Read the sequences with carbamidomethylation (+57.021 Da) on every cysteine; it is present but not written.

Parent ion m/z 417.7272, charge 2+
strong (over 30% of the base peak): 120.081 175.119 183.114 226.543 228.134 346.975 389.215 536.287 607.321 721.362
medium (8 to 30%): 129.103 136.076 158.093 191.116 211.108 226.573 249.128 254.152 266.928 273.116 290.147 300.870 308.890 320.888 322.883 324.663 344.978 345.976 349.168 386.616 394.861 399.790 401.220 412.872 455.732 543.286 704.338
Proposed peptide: LNAFVDR
Assignment confidence: 99%
Modifications: none | Precursor error: +0.4 ppm | Explained intensity: 50% | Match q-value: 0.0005
Explained peaks: y_1 = 175.12, y_5 = 607.32, y_6 = 721.36, b_2 = 228.13, y_3 = 389.22, y_4 = 536.29, Imm-F = 120.08, b_2-NH3 = 211.11, y_6-NH3 = 704.34, y_1-NH3 = 158.09, y_2 = 290.15

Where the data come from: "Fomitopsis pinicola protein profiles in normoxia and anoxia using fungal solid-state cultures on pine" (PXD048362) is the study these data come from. Species sampled: Fomitopsis pinicola. The proteins underwent trypsin digestion. The mass spectrometer used for acquisition was Orbitrap Exploris 480.